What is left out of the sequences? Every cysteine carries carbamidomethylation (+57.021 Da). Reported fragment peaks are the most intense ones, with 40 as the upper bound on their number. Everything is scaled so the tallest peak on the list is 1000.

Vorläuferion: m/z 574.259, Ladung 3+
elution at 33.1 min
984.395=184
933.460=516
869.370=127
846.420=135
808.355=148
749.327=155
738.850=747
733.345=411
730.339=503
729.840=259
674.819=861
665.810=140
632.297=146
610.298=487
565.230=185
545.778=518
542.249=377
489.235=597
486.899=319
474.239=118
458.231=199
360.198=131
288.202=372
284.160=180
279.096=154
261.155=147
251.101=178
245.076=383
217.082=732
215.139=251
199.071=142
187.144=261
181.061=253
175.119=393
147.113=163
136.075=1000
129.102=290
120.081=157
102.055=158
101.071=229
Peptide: DEQEEIGREEETTR
Posterior probability: 0.90
Modifications: none
Calculated mass: 1719.7548 Da
Explained intensity: 47%
Bond coverage: 6 of 13
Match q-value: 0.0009
From protein: PGG domain-containing protein (AXG93_3986s1160, A0A176VS49)
Assigned peaks: 674.819 -> y11²⁺, 738.850 -> y12²⁺, 217.082 -> a2, 489.235 -> y8²⁺, 545.778 -> y9²⁺, 730.339 -> y12-NH3²⁺, 610.298 -> y10²⁺, 175.119 -> y1, 245.076 -> b2, 729.840 -> y12-H2O²⁺, 101.071 -> Q immonium, 102.055 -> E immonium, 665.810 -> y11-H2O²⁺

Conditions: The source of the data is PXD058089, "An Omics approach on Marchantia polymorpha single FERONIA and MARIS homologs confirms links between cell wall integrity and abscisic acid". Source organism: Marchantia polymorpha. Experimental condition: run type: fraction series; material: thallus with rhizoids; pooled conditions: Tak-1, Tak-2, Mpfer-1, Mpmri-1; extract: strong cation exchange fractionation; fraction: SCX fraction 5. Digestion: trypsin. How were the spectra acquired? On Q Exactive Plus, using HCD.